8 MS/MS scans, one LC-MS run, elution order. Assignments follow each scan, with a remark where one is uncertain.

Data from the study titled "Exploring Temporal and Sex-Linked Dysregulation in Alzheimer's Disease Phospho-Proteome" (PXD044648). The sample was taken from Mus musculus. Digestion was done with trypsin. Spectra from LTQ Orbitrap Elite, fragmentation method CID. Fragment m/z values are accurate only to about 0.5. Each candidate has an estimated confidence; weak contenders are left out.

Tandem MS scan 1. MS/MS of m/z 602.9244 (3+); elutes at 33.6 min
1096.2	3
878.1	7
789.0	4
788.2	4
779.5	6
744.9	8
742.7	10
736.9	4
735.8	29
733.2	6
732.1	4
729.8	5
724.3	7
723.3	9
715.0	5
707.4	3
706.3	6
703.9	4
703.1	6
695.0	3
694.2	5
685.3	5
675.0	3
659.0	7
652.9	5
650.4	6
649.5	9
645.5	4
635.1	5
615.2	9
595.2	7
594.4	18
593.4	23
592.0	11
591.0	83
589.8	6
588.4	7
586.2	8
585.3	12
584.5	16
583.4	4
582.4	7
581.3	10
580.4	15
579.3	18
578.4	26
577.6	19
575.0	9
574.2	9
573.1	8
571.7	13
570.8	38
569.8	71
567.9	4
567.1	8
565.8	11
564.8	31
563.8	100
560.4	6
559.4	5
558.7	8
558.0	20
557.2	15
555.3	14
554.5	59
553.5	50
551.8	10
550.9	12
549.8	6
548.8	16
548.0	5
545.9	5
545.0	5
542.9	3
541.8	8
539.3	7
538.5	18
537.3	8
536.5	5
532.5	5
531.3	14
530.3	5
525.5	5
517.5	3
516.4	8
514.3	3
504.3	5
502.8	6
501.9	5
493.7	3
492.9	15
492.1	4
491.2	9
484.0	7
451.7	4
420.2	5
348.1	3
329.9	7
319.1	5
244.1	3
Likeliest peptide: SRTGSESS[Phospho]QTGASATSGR
ID confidence: 75%
Other possibilities: SRTGSES[Phospho]SQTGASATSGR - 10%; SRTGSESSQT[Phospho]GASATSGR - 5%
These differ only in where the modification sits.
Annotation (first sequence): b2 244.1; y3 319.1; y4 420.2; b9-H3PO4 2+ 451.7; y5 491.2; y5 M+1 492.1; y17 3+ 574.2; y6 578.4; b12 2+ 615.2; b14-H3PO4 2+ 645.5; y7 649.5; y8 706.3; y8 M+1 707.4; b15-H2O 2+ 735.8

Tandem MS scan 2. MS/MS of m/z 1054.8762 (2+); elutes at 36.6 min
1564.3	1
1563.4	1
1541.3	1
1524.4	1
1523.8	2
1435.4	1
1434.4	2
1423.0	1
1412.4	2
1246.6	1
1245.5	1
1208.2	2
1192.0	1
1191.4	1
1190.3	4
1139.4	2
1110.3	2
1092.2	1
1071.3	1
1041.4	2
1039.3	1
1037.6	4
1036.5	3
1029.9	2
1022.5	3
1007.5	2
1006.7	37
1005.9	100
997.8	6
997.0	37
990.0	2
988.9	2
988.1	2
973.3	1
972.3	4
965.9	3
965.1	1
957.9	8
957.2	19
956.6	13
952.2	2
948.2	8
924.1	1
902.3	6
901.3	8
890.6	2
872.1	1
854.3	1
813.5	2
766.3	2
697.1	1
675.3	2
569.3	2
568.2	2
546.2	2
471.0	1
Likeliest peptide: RES[Phospho]DES[Phospho]GESAPEEGGEGAR
ID confidence: 65%
Other possibilities: RES[Phospho]DESGES[Phospho]APEEGGEGAR - 30%
These differ only in where the modification sits.
Annotation (first sequence): y6 546.2; b4 568.2; y7 675.3; y9 901.3; y9 M+1 902.3; b8-H3PO4 952.2; y10 972.3; y10 M+1 973.3; precursor-H3PO4 2+ 1005.9; b9-H3PO4 1039.3; b10-H3PO4 1110.3; b10-H2O 1190.3; b10-H2O M+1 1191.4; b12 1434.4; b12 M+1 1435.4; b13 1563.4

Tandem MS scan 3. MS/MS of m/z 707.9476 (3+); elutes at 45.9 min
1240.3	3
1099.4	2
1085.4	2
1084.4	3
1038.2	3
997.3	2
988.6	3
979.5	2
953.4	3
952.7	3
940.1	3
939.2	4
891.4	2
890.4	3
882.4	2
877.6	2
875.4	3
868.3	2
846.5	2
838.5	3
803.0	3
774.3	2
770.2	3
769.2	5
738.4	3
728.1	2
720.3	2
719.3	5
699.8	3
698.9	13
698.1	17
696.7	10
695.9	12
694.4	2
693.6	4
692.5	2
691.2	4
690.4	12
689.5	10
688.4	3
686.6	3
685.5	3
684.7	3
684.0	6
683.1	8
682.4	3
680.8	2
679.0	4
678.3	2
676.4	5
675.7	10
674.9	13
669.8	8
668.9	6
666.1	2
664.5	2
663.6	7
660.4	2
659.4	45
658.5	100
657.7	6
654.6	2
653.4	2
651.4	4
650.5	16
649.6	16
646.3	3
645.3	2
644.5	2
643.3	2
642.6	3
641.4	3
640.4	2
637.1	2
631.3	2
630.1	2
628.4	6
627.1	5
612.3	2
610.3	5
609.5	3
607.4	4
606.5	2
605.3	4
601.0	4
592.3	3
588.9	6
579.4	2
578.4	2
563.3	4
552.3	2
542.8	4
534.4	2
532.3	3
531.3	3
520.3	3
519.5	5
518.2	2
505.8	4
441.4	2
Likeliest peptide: EGAS[Phospho]SSEPNVSDYNSDNAAK
ID confidence: 30%
Other possibilities: EGASS[Phospho]SEPNVSDYNSDNAAK - 30%; EGASSS[Phospho]EPNVSDYNSDNAAK - 25%
These differ only in where the modification sits.
Annotation (first sequence): y6 605.3; y6 M+1 606.5; y12 2+ 649.6; y13 2+ 698.1; y7 719.3; y7 M+1 720.3; b7 728.1; y8 882.4; y10 1084.4; y10 M+1 1085.4

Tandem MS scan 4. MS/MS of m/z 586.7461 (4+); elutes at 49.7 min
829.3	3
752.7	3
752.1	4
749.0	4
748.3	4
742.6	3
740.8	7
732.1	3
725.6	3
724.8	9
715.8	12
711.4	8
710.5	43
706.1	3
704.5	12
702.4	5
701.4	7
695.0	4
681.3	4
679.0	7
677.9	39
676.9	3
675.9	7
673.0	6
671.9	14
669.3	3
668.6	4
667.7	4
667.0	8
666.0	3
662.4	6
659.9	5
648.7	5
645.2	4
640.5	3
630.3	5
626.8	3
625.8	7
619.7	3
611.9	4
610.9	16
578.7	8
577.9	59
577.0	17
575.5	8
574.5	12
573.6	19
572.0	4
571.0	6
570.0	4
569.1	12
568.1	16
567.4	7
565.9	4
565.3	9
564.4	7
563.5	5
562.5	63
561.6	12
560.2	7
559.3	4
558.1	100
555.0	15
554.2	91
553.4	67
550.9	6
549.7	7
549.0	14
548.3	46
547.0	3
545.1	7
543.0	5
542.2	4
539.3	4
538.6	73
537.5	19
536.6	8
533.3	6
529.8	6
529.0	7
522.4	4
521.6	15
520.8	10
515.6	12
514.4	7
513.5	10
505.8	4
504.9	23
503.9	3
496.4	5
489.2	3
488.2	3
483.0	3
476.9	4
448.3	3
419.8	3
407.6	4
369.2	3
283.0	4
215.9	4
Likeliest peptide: T[Phospho]NSSDSERS[Phospho]PDLGHSTQIPR
ID confidence: 25%
Other possibilities: TNS[Phospho]SDSERS[Phospho]PDLGHSTQIPR - 25%; TNSS[Phospho]DSERS[Phospho]PDLGHSTQIPR - 10%; T[Phospho]NSS[Phospho]DSERSPDLGHSTQIPR - 5%; none of these - 35%
These differ only in where the modification sits.
Annotation (first sequence): y9 2+ 504.9; y4 or b9-H3PO4 2+ 513.5; y13 3+ 515.6; b5-NH3 568.1; b15 3+ 577.9; y11 2+ 610.9; y6 701.4

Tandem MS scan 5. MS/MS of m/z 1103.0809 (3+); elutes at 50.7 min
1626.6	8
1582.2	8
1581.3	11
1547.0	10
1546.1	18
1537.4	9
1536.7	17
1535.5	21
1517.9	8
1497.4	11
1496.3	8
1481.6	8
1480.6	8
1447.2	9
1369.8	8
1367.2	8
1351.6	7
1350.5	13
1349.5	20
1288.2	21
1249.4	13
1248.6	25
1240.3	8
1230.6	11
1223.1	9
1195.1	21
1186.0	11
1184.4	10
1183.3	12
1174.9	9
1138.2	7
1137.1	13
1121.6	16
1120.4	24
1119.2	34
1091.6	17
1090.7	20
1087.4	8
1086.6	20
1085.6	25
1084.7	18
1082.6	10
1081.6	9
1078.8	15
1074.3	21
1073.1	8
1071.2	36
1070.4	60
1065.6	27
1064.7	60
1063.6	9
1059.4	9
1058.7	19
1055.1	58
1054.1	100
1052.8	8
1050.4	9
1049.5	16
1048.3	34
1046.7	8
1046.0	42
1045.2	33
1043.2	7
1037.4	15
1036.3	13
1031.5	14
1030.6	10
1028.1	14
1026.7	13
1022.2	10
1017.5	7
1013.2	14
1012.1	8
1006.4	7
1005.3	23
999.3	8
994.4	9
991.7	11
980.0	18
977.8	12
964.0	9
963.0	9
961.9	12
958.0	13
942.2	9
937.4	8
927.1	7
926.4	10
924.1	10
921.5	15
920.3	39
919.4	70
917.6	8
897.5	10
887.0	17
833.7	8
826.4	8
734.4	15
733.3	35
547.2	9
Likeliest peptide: EGSS[Phospho]EKDEGEQEEEEGETEAEGEGEEAEAK
ID confidence: 50%
Other possibilities: EGS[Phospho]SEKDEGEQEEEEGETEAEGEGEEAEAK - 50%
These differ only in where the modification sits.
Annotation (first sequence): y5 547.2; y7 733.3; y7 M+1 734.4; b15 2+ 887.0; y17 2+ 897.5; y9 919.4; y9 M+1 920.3; b8 942.2; y18 2+ 961.9; b17 2+ 980.0; b9 999.3; y27 3+ 1012.1; y19-H2O 2+ 1017.5; y19 2+ 1026.7; b18 2+ 1030.6; b19-H3PO4 2+ 1046.0; y10 1048.3; precursor-H3PO4 3+ 1070.4; b20-H3PO4 2+ or y20-H2O 2+ 1081.6; y20 2+ 1090.7; y11 1119.2; y11 M+1 1120.4; y22 2+ 1183.3; b21-H2O 2+ 1186.0; b21 2+ 1195.1; b23 2+ 1288.2; y13 1349.5; y13 M+1 1350.5; y25 2+ 1369.8; y27 2+ 1517.9; y15 1535.5; y15 M+1 1536.7; b14-NH3 1626.6

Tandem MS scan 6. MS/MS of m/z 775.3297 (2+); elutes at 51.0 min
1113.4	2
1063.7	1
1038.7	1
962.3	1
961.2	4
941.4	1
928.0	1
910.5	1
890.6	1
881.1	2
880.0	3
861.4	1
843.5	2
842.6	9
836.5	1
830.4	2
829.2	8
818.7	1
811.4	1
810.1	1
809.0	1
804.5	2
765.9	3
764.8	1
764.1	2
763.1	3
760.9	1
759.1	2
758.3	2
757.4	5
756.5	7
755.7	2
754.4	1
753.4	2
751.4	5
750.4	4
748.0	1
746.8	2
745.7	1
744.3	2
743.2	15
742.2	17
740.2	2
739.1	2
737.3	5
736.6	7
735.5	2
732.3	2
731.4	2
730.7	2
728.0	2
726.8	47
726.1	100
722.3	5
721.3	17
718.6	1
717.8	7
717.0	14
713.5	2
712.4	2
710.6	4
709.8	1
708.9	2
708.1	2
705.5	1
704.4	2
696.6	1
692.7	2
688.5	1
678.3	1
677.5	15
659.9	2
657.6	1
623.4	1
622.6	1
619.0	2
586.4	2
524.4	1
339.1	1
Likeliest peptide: RLS[Phospho]GGAVPSAS[Phospho]MTR
ID confidence: 35%
Other possibilities: RLS[Phospho]GGAVPSASMT[Phospho]R - 35%; RLS[Phospho]GGAVPS[Phospho]ASMTR - 20%
These differ only in where the modification sits.
Annotation (first sequence): b7 721.3; b7 M+1 722.3; precursor-H3PO4 2+ 726.1; y7-H3PO4 731.4; y7 829.2

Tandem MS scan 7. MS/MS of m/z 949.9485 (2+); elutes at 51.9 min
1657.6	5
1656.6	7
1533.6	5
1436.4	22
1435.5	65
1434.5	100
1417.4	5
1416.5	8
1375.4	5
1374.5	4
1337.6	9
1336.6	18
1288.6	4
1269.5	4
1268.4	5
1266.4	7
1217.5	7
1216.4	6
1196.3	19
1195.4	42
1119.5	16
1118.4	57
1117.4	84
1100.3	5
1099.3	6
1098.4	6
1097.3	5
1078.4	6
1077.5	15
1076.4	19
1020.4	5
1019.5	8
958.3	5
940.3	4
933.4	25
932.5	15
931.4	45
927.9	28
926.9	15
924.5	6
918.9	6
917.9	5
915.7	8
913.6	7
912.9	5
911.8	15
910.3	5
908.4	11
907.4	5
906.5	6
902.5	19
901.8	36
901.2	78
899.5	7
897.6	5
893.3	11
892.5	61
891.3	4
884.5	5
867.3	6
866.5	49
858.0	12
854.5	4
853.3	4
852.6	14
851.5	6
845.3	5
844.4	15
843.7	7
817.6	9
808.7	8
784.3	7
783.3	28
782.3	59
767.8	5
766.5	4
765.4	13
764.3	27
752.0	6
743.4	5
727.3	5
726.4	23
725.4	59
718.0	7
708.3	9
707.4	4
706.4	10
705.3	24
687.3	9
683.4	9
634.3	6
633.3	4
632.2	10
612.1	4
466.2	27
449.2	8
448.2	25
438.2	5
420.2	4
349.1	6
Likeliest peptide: SPPDQSAVPNT[Phospho]PPSTPVK
ID confidence: 45%
Other possibilities: SPPDQSAVPNTPPST[Phospho]PVK - 45%; SPPDQSAVPNTPPS[Phospho]TPVK - 5%
These differ only in where the modification sits.
Annotation (first sequence): b6 612.1; b7 683.4; y7-NH3 708.3; y7 725.4; y7 M+1 726.4; y14 2+ 752.0; b8-H2O 764.3; b8 782.3; b8 M+1 783.3; y16 2+ 858.0; precursor-H3PO4 2+ 901.2; y10-H3PO4 1019.5; b11-H3PO4 1076.4; b11-H3PO4 M+1 1077.5; y10 1117.4; y10 M+1 1118.4; y11 1216.4

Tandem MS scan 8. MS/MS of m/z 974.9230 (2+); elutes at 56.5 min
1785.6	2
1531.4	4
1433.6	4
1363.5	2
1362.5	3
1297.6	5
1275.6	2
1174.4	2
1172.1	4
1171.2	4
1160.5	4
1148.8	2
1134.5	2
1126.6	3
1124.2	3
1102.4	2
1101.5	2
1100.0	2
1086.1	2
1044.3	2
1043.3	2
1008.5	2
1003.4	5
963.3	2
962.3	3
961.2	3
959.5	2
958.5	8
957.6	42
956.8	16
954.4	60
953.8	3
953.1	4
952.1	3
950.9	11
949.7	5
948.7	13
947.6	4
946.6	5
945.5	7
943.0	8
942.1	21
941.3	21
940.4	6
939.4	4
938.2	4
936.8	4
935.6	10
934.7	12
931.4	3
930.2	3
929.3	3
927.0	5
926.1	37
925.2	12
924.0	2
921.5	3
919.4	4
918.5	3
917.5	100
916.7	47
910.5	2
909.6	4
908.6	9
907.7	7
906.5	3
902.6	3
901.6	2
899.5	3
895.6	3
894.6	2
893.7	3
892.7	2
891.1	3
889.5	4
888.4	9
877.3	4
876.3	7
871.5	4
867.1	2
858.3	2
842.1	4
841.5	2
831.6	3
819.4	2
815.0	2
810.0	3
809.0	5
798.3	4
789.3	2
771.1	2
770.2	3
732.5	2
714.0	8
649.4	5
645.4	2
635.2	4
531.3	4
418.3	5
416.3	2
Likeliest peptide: SAELDASDS[Phospho]SSSSNLSLAK
ID confidence: 50%
Other possibilities: SAELDASDSS[Phospho]SSSNLSLAK - 25%; SAELDASDSSS[Phospho]SSNLSLAK - 5%; none of these - 20%
These differ only in where the modification sits.
Annotation (first sequence): y4 418.3; y5 531.3; y6 645.4; y7 732.5; b8 789.3; y8 819.4; b9-H3PO4 858.3; y9-H2O 888.4; y9 906.5; precursor-H3PO4 2+ 926.1; b9-H2O 938.2; b10-H3PO4 945.5; b10-H3PO4 M+1 946.6; b10 1043.3; y11 1160.5; y12 1275.6; y13 1362.5; y13 M+1 1363.5